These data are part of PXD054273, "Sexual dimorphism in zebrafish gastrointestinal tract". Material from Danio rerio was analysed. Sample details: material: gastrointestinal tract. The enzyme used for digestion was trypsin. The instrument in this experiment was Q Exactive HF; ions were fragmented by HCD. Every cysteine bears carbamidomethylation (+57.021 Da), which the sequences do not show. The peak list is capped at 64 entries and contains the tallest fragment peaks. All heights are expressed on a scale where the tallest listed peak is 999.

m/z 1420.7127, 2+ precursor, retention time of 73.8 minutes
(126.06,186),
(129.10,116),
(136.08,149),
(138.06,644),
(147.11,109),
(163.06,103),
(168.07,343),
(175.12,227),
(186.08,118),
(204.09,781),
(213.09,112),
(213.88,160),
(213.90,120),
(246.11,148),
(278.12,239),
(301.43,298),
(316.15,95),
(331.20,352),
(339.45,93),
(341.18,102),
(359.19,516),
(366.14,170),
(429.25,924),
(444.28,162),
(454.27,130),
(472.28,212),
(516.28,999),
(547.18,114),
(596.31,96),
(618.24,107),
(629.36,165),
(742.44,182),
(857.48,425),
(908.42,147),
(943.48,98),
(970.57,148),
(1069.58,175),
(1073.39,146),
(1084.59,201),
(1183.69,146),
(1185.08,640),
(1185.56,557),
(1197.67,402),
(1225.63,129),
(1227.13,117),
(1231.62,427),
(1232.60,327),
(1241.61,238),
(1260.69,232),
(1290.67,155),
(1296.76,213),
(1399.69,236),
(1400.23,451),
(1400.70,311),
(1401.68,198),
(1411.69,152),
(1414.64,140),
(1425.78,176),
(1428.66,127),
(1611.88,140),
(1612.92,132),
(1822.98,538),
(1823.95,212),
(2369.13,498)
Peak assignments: 147.11 = y(1), 429.25 = y(4), 516.28 = y(5), 629.36 = y(6), 742.44 = y(7), 857.48 = y(8), 970.57 = y(9), 1084.59 = y(10), 1197.67 = y(11), 1296.76 = y(12), 1425.78 = y(13), 1611.88 = y(14), 1822.98 = y(16), 2369.13 = y(21), 1185.08 = y(21)^2, 1241.61 = y(22)^2, 246.11 = b(3), 359.19 = b(4), 472.28 = b(5), 129.10 = y(1)-18, 1232.60 = y(22)-18^2, 341.18 = b(4)-18, 454.27 = b(5)-18, 331.20 = a(4), 444.28 = a(5), 1411.69 = p-18^2, 547.18 = internal PSDCS
Candidate peptides:
1) STGILPSDCSPNWEVLNIDLISPGQK | 0.99
From protein: Deoxyribonuclease-2-alpha (dnase2, B0JZP5)
Residues: 263-288
Order taken from the database: S1-G3, P6-S10, P11-N12, P23-Q25